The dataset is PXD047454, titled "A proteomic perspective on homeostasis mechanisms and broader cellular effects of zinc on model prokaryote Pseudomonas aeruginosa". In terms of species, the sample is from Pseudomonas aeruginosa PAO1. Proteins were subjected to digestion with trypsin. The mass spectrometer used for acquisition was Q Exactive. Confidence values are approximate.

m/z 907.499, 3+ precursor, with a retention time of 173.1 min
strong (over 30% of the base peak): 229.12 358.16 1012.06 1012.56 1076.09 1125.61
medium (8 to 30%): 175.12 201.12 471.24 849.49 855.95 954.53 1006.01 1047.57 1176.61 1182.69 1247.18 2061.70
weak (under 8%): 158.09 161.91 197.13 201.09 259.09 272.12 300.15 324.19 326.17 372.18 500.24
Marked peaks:
y(1) 175.12
y(15)^2 849.49
y(18)^2 1012.06
y(19)^2 1047.57
y(20)^2 1076.09
y(21)^2 1125.61
b(2) 229.12
b(3) 358.16
b(4) 471.24
y(1)-NH3 158.09
y(17)-H2O^2 954.53
a(2) 201.12
int. EE 259.09
int. PID 326.17
int. EEL 372.18
y(18)^2+i 1012.56
Rank 1: VEELVGAPIDIISTGPDRNETIILR
Assignment confidence: 90%
Modifications: none
Theoretical neutral mass: 2719.4756 Da
Bond coverage: 8 of 24
Protein's organism: Pseudomonas aeruginosa
Precursor neutral mass: 2719.475 Da